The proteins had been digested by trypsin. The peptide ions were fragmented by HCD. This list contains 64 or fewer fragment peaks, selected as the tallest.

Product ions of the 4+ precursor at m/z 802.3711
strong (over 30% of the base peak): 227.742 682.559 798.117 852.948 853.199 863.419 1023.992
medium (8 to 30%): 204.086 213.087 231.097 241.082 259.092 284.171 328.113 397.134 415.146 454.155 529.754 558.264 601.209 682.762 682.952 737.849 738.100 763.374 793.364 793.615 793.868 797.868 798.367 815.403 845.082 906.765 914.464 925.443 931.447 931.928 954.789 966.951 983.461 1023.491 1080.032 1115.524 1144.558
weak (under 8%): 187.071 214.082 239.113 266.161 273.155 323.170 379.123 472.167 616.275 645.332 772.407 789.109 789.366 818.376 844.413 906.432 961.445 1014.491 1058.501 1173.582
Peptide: EESSGEGSGVEILANRPYTDGPGGNGQYTHK
Confidence: 99%
Lower-ranked matches: none
PTMs: none; Calculated mass: 3205.4548 Da; Precursor error: +0.1 ppm; Explained intensity: 53%; Bonds covered: 14 of 30; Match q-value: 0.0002; Precursor neutral mass: 3205.455 Da
Labelled peaks: 187.071 = int GE | 231.097 = a2 | 239.113 = int TH | 241.082 = b2-H2O | 259.092 = b2 | 266.161 = y2-H2O | 284.171 = y2 | 328.113 = b3-H2O | 415.146 = b4-H2O | 472.167 = b5-H2O | 529.754 = y10^2 | 558.264 = y11^2 | 601.209 = b6-H2O | 737.849 = y29^4 | 738.100 = y29^4 M+1 | 763.374 = y21^3 | 797.868 = prec-H2O^4 | 798.117 = prec-NH3^4 | 798.367 = prec-NH3^4 M+1 | 815.403 = y23^3 | 844.413 = y24^3 | 863.419 = y25^3 | 906.432 = y26^3 | 906.765 = y26^3 M+1 | 925.443 = y27^3 | 961.445 = y9 | 966.951 = y18^2 | 983.461 = y29^3 | 1014.491 = y19-H2O^2 | 1023.491 = y19^2 | 1023.992 = y19^2 M+1 | 1058.501 = y10 | 1080.032 = y20^2 | 1115.524 = y11 | 1144.558 = y21^2